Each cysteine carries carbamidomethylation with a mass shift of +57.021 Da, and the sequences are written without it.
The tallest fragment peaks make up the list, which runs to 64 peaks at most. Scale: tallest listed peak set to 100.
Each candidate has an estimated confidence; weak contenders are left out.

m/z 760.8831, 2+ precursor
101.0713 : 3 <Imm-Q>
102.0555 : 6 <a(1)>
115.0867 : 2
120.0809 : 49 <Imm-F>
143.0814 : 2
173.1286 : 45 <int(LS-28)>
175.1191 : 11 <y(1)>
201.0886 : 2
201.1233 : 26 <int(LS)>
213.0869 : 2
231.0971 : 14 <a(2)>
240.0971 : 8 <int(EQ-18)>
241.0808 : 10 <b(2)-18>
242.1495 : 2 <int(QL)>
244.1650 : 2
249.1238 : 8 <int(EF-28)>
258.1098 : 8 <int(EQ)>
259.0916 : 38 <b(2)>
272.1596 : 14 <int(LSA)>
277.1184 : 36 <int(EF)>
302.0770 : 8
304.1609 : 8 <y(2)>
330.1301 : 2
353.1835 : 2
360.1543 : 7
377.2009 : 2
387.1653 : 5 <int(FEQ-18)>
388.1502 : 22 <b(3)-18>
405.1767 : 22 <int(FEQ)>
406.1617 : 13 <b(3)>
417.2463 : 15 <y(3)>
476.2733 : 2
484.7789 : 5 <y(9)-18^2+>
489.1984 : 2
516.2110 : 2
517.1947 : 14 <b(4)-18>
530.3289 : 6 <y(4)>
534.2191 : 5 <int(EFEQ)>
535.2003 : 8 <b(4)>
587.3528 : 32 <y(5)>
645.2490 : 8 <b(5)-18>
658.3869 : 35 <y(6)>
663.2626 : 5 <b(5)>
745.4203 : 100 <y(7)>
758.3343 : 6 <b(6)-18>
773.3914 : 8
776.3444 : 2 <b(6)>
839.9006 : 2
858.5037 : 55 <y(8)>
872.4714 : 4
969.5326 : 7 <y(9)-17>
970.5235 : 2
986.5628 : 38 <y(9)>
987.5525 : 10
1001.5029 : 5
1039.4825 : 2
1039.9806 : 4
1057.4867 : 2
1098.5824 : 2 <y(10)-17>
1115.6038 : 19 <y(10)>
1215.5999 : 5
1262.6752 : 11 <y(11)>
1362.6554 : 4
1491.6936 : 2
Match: EEFEQLSAGLLER, 99%
Mods: none
Formula: C66H105N17O24
Theoretical neutral mass: 1519.7518 Da
Explained intensity: 89%
Bond coverage: 11 of 12
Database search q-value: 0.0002
Neutral mass: 1519.752 Da
Order not fixed by the main ion series: none

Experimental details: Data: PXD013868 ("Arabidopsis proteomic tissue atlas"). Organism: Arabidopsis thaliana. Conditions of this sample: strain: Columbia-0; genotype: wild type. Proteolytic enzyme: trypsin. Fragmentation: HCD; instrument: Q Exactive HF.